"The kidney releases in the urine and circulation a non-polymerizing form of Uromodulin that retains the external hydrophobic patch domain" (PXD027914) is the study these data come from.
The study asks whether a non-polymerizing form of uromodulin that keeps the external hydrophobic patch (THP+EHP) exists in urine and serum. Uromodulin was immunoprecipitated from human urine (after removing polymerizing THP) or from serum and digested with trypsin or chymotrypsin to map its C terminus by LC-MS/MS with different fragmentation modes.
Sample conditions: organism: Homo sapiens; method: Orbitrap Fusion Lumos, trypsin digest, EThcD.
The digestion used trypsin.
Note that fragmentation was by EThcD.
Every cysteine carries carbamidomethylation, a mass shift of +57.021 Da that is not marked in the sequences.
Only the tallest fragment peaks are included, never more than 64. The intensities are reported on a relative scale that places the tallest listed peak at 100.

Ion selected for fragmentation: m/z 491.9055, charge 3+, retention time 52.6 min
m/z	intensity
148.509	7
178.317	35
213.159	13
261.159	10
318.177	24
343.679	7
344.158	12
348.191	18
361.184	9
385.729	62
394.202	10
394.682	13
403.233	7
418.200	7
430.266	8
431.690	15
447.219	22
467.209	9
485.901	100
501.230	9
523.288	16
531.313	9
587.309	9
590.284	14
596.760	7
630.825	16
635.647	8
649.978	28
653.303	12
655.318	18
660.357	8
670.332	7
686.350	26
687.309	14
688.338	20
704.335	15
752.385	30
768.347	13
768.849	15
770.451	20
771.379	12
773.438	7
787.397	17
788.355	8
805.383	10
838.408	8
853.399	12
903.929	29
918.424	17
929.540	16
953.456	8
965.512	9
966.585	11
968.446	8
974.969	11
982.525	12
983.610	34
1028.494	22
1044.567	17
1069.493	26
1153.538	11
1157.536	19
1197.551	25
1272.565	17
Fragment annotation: {"523.288": "y4", "686.350": "y5", "343.679": "y5^2", "787.397": "y6", "394.202": "y6^2", "670.332": "z5", "771.379": "z6", "1028.494": "z8", "1157.536": "z9", "1272.565": "z10", "501.230": "b5", "687.309": "b6", "344.158": "b6^2", "788.355": "b7", "394.682": "b7^2", "318.177": "c3", "447.219": "c4", "704.335": "c6", "805.383": "c7", "968.446": "c8", "1069.493": "c9", "1197.551": "c10", "467.209": "b8-H2O^2", "485.901": "prec-H2O^3"}
Ranked matches:
1. KGDEAWTYTQFK - confident
Modifications: none
Formula: C68H96N16O21
Precursor mass error: +0.7 ppm
Explained intensity: 42%
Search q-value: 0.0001
Measured neutral mass: 1472.695 Da
Residues whose order the peaks leave open: K1-G2, F11-K12